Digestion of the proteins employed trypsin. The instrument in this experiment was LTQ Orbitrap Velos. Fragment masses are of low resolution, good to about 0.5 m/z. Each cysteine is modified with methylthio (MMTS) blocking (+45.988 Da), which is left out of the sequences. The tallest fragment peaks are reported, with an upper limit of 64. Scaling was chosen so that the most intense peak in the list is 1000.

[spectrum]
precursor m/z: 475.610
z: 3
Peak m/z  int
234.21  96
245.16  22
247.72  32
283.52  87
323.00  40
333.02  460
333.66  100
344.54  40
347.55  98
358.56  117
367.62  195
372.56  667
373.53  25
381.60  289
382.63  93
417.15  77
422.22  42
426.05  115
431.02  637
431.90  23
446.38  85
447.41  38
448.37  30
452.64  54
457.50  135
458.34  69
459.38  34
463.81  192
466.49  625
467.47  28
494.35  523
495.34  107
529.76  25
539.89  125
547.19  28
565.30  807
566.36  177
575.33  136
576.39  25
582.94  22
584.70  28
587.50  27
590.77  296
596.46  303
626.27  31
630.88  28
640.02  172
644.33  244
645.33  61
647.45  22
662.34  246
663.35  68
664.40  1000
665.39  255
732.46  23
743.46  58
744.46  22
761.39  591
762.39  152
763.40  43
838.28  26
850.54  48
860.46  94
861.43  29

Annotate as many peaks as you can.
[(234.21, "y2"), (494.35, "y4"), (565.30, "y5"), (664.40, "y6"), (333.02, "y6²⁺"), (850.54, "y8"), (426.05, "y8²⁺"), (446.38, "b4"), (575.33, "b5"), (662.34, "b6"), (761.39, "b7"), (860.46, "b8"), (431.02, "b8²⁺"), (466.49, "b9²⁺"), (596.46, "b11²⁺"), (644.33, "b6-H2O"), (457.50, "b9-H2O²⁺"), (539.89, "b10²⁺ or y10²⁺"), (640.02, "b12²⁺ or y12-H2O²⁺"), (495.34, "y4 isotope"), (566.36, "y5 isotope"), (576.39, "b5 isotope"), (663.35, "b6 isotope"), (665.39, "y6 isotope"), (762.39, "b7 isotope"), (861.43, "b8 isotope")]

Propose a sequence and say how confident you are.
KAFVESVVAFLSK, probability 0.99